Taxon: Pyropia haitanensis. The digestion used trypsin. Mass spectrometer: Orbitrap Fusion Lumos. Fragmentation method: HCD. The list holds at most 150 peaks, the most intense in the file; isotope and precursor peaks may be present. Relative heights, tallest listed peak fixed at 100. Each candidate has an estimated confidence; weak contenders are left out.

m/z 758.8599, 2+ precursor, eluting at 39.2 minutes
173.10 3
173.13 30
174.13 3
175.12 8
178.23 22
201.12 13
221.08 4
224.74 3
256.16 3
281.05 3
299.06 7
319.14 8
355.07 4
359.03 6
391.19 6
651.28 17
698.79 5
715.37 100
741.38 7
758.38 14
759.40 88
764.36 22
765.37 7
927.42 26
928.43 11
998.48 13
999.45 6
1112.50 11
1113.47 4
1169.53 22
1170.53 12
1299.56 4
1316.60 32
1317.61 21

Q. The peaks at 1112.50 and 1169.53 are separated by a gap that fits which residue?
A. The separation is 57.03, consistent with glycine (G) at residue mass 57.02.

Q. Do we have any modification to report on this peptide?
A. The answer is no.

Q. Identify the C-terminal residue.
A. Arginine (R)

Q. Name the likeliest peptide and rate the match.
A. TVFGNAYIMESER - almost certain

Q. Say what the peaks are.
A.
* 1316.60 = y11
* 173.13 = a2
* 927.42 = y7
* 764.36 = y6
* 1169.53 = y10
* 1317.61 = y11 M+1
* 651.28 = y5
* 201.12 = b2
* 998.48 = y8
* 1170.53 = y10 M+1
* 1112.50 = y9
* 928.43 = y7 M+1
* 175.12 = y1
* 391.19 = y3
* 1299.56 = y11-NH3
* 174.13 = a2 M+1

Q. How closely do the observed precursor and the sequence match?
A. The calculated value is m/z 758.8587, and the resulting error is +1.6 ppm.

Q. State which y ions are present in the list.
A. y1, y3, y5, y6, y7, y8, y9, y10 and y11.